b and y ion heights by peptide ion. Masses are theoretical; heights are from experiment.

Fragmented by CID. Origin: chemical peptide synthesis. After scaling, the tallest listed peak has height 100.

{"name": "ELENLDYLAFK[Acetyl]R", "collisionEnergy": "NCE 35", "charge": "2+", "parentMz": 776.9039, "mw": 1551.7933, "peak_list": [[243.134, 2, "b2"], [345.224, 27, "y2"], [372.177, 3, "b3"], [486.219, 4, "b4"], [492.293, 85, "y3"], [563.330, 100, "y4"], [591.319, 3, "y9++"], [599.304, 23, "b5"], [655.841, 12, "y10++"], [676.414, 51, "y5"], [712.383, 6, "y11++"], [714.330, 12, "b6"], [839.477, 38, "y6"], [877.394, 13, "b7"], [954.504, 84, "y7"], [990.478, 30, "b8"], [1061.515, 30, "b9"], [1067.588, 15, "y8"], [1181.631, 15, "y9"], [1208.583, 13, "b10"], [1310.674, 8, "y10"], [1378.689, 15, "b11"]]}

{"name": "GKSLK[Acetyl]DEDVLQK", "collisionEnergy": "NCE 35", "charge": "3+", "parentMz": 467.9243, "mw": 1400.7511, "peak_list": [[147.113, 18, "y1"], [186.124, 27, "b2"], [193.624, 1, "b4++"], [244.166, 8, "y4++"], [275.171, 19, "y2"], [278.676, 72, "b5++"], [301.679, 5, "y5++"], [336.190, 34, "b6++"], [366.200, 5, "y6++"], [386.240, 35, "b4"], [388.255, 100, "y3"], [400.711, 92, "b7++"], [423.714, 30, "y7++"], [458.225, 80, "b8++"], [487.324, 65, "y4"], [507.759, 37, "b9++"], [508.767, 47, "y8++"], [556.345, 37, "b5"], [564.301, 21, "b10++"], [565.309, 8, "y9++"], [602.351, 100, "y5"], [608.825, 55, "y10++"], [628.330, 91, "b11++"], [671.372, 14, "b6"], [672.872, 12, "y11++"], [731.393, 18, "y6"], [800.415, 9, "b7"], [846.420, 46, "y7"], [915.442, 3, "b8"], [1014.510, 2, "b9"]]}

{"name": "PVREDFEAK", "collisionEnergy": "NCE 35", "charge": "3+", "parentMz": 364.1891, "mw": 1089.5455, "peak_list": [[147.113, 15, "y1"], [174.100, 1, "y3++"], [197.128, 7, "b2"], [218.150, 52, "y2"], [241.640, 5, "b4++"], [247.634, 4, "y4++"], [299.153, 45, "b5++"], [305.148, 4, "y5++"], [347.193, 33, "y3"], [353.230, 12, "b3"], [372.687, 12, "b6++"], [437.209, 100, "b7++"], [447.719, 34, "y7++"], [472.727, 31, "b8++"], [482.272, 12, "b4"], [494.261, 14, "y4"], [497.254, 65, "y8++"], [597.299, 9, "b5"], [744.367, 12, "b6"], [873.410, 4, "b7"]]}

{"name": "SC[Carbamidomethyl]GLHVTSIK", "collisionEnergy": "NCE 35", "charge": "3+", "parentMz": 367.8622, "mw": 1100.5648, "peak_list": [[248.070, 10, "b2"], [274.176, 1, "y5++"], [278.121, 5, "b5++"], [327.655, 2, "b6++"], [342.706, 10, "y6++"], [347.229, 13, "y3"], [399.248, 2, "y7++"], [427.758, 100, "y8++"], [448.277, 6, "y4"], [507.774, 23, "y9++"], [547.345, 5, "y5"], [555.234, 2, "b5"]]}